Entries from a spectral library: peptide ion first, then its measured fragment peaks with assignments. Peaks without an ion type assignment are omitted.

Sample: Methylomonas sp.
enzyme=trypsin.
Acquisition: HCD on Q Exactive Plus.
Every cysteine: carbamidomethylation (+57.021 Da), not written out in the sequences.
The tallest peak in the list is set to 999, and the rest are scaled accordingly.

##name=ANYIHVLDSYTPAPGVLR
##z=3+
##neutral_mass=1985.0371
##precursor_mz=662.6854
  110.0717 230 [imm H]
  127.0868 208 [int. PG-CO]
  136.0758 698 [imm Y]
  141.1023 214 [int. PA-CO]
  155.0821 52 [int. PG]
  158.0926 86 [a2]
  169.0973 145 [int. PA]
  175.1191 224 [y1]
  186.0875 191 [b2]
  209.1413 54 [int. HV-CO]
  237.1366 73 [int. HV]
  254.1498 138 [int. PGV]
  271.1761 263 [y5++]
  349.1508 117 [b3]
  350.2179 45 [int. IHV]
  355.2231 44 [y7++]
  444.2928 91 [y4]
  465.2469 60 [int. HVLD]
  524.3231 88 [y5-NH3]
  541.3461 635 [y5]
  571.2989 56 [a5]
  599.2924 177 [b5]
  612.3842 125 [y6]
  698.3613 194 [b6]
  709.4352 999 [y7]
  810.4915 75 [y8]
  811.4545 80 [b7]
  926.4742 88 [b8]
  995.4973 73 [b9-H2O]
  1013.5063 76 [b9]
Confidence: 99%

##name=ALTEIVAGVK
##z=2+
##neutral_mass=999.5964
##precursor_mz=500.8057
  102.0554 79 [imm E]
  129.1023 208 [y1-H2O]
  130.0864 204 [y1-NH3]
  143.1180 98 [int. VA-CO]
  147.1129 248 [y1]
  157.1336 999 [a2]
  171.1124 59 [int. VA]
  185.1286 410 [b2]
  185.1633 39 [int. IV-CO]
  197.1283 74 [int. LT-H2O]
  203.1027 166 [int. TE-CO]
  213.0875 77 [int. TE-H2O]
  213.1596 43 [int. IV]
  215.1394 68 [int. LT]
  228.1344 73 [int. VAG]
  231.0974 267 [int. TE]
  246.1812 57 [y2]
  268.1663 51 [b3-H2O]
  286.1761 49 [b3]
  303.2030 182 [y3]
  326.1714 44 [int. LTE-H2O]
  327.2046 34 [int. VAGV]
  341.2181 45 [int. IVAG]
  344.1816 158 [int. LTE]
  374.2397 326 [y4]
  397.2115 33 [b4-H2O]
  443.2515 46 [int. TEIV]
  473.3084 253 [y5]
  586.3920 340 [y6]
  697.4227 34 [y7-H2O]
  715.4341 193 [y7]
  816.4823 419 [y8]
Confidence: 99%